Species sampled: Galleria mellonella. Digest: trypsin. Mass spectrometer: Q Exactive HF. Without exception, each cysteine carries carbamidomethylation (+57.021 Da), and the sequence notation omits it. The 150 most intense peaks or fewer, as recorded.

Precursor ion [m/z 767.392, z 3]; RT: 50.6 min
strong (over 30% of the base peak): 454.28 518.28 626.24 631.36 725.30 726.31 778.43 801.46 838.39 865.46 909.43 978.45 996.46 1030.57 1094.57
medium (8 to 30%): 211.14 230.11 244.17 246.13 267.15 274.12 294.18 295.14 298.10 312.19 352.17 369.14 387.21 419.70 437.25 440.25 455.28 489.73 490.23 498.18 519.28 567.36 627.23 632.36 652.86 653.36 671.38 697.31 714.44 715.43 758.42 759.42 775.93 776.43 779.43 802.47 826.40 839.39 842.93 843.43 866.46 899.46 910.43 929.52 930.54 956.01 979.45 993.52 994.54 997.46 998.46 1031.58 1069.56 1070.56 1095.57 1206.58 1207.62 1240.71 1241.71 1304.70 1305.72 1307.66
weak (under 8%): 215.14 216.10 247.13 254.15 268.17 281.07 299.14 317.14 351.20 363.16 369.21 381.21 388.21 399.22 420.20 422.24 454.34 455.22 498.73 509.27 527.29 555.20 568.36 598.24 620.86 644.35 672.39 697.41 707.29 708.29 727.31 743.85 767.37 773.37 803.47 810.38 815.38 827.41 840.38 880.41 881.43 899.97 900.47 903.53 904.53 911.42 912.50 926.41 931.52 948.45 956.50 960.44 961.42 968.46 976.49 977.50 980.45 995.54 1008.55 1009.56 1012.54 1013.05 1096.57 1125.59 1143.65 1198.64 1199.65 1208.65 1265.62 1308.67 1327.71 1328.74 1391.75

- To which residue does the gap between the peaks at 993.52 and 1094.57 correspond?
  The spacing comes out at 101.05. That corresponds to threonine (T), residue mass 101.05.

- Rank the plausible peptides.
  {"CHAEGAVLASPLTQSFLPVM[+15.9949]R": "firm"}

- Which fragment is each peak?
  {"211.14": "internal PL", "215.14": "internal LT", "216.10": "internal QS", "230.11": "internal TQ", "294.18": "internal PLT-H2O", "298.10": "b2", "299.14": "internal TQS-H2O", "312.19": "internal PLT", "317.14": "internal TQS", "369.14": "b3", "369.21": "internal LASP", "399.22": "internal SPLT", "419.70": "b8^2", "420.20": "b8^2 iso1", "440.25": "internal PLTQ", "454.28": "y4-CH4SO", "455.22": "b9^2", "455.28": "y4-CH4SO iso1", "489.73": "b10-H2O^2", "490.23": "b10-H2O^2 iso1", "498.18": "b4", "498.73": "b10^2", "518.28": "y4", "519.28": "y4 iso1", "527.29": "internal PLTQS", "555.20": "b5", "567.36": "y5-CH4SO", "568.36": "y5-CH4SO iso1", "598.24": "a6", "620.86": "y11-CH4SO^2", "626.24": "b6", "631.36": "y5", "632.36": "y5 iso1", "652.86": "y11^2", "653.36": "y11^2 iso1", "697.31": "a7", "707.29": "b7-H2O", "714.44": "y6-CH4SO", "725.30": "b7", "726.31": "b7 iso1", "727.31": "b7 iso2", "778.43": "y6", "779.43": "y6 iso1", "801.46": "y7-CH4SO", "802.47": "y7-CH4SO iso1", "803.47": "y7-CH4SO iso2", "826.40": "b16-H2O^2", "838.39": "b8", "839.39": "b8 iso1", "840.38": "b8 iso2", "865.46": "y7", "866.46": "y7 iso1", "881.43": "a9", "909.43": "b9", "910.43": "b9 iso1", "911.42": "b9 iso2", "929.52": "y8-CH4SO", "968.46": "a10", "976.49": "y8-NH3", "977.50": "y8-NH3 iso1", "978.45": "b10-H2O", "979.45": "b10-H2O iso1", "980.45": "b10-H2O iso2", "993.52": "y8", "996.46": "b10", "997.46": "b10 iso1", "998.46": "b10 iso2", "1030.57": "y9-CH4SO", "1031.58": "y9-CH4SO iso1", "1094.57": "y9", "1095.57": "y9 iso1", "1096.57": "y9 iso2", "1143.65": "y10-CH4SO", "1240.71": "y11-CH4SO", "1241.71": "y11-CH4SO iso1", "1304.70": "y11", "1305.72": "y11 iso1", "1391.75": "y12"}

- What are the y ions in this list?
  y4, y5, y6, y7, y8, y9, y11 and y12.

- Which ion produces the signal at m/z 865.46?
  Peak m/z 865.46 -> y7: the last 7 residues (SFLPVMR), charge 1+.

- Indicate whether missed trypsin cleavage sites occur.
  It has none.

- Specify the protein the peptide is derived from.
  Uncharacterized protein LOC113523409 (LOC113523409, A0ABM3N6Z2), residues 54 to 74.